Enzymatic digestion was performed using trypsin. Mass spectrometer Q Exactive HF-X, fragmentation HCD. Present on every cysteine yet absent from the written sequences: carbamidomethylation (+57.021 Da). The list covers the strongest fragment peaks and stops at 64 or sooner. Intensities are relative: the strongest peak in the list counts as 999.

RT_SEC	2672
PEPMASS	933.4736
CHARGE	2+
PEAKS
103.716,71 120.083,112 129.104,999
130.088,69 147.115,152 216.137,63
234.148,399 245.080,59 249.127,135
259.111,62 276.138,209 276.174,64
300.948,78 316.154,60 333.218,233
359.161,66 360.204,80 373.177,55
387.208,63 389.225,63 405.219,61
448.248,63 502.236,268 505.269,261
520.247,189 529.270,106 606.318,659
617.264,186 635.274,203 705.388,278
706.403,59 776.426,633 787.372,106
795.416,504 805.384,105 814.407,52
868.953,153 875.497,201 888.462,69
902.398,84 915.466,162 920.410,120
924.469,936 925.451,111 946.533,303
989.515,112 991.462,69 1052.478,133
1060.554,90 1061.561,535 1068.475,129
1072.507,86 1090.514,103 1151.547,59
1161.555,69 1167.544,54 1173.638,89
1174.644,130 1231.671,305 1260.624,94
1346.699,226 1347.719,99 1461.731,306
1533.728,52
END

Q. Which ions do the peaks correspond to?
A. immonium F at 120.083, y1-H2O at 129.104, y1-NH3 at 130.088, y1 at 147.115, y2-H2O at 216.137, y2 at 234.148, a2 at 249.127, b2-H2O at 259.111, int FK at 276.174, y3 at 333.218, int KDN(deam) at 359.161, int VTGD at 373.177, b3-H2O at 387.208, b3 at 405.219, y4 at 448.248, b4-H2O at 502.236, y5 at 505.269, b4 at 520.247, y6 at 606.318, b5-H2O at 617.264, b5 at 635.274, y7 at 705.388, y8 at 776.426, b7-H2O at 787.372, y16^2 at 795.416, b7 at 805.384, y17^2 at 868.953, y9 at 875.497, b8-H2O at 902.398, b8 at 920.410, p-H2O^2 at 924.469, y10 at 946.533, y11 at 1061.561, b10-H2O at 1072.507, b10 at 1090.514, b11 at 1161.555, y12 at 1174.644, y13 at 1231.671, b12 at 1260.624, y14 at 1346.699, y15 at 1461.731, b15 at 1533.728

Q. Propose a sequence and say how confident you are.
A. EFKDN(deam)GIDAVAVTGDVSK 0.99

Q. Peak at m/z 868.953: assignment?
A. The signal at m/z 868.953 corresponds to y17^2, namely the last 17 residues (FKDNGIDAVAVTGDVSK), charge 2+.

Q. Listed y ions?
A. y1, y2, y3, y4, y5, y6, y7, y8, y9, y10, y11, y12, y13, y14, y15, y16 and y17.